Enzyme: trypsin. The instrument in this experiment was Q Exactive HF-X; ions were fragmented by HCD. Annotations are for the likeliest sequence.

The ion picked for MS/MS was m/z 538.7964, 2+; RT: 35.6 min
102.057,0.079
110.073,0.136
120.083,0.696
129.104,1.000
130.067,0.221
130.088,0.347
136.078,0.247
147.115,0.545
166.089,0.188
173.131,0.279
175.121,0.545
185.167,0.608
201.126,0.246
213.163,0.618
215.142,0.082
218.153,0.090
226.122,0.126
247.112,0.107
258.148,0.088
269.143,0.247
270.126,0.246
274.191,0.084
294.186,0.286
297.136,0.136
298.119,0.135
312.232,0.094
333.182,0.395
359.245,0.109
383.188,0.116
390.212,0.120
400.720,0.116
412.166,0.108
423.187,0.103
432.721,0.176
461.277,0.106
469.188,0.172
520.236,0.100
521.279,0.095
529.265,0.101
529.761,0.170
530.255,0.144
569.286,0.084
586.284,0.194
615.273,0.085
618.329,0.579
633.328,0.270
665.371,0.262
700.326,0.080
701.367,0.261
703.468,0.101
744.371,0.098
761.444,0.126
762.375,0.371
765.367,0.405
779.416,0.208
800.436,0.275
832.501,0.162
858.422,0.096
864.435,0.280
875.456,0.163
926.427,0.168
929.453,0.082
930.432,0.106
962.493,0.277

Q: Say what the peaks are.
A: 175.121 -> y1 | 359.245 -> y3 | 618.329 -> y6 | 765.367 -> y7 | 383.188 -> y7 2+ | 864.435 -> y8 | 432.721 -> y8 2+ | 213.163 -> b2 | 312.232 -> b3 | 701.367 -> y7-CH4SO | 800.436 -> y8-CH4SO | 400.720 -> y8-CH4SO 2+ | 185.167 -> a2

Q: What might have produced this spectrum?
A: VLVM(ox)GSDIAR (90%)

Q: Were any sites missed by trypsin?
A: Zero missed sites.

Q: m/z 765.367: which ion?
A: Assignment for m/z 765.367: y7, i.e. the last 7 residues (MGSDIAR), charge 1+.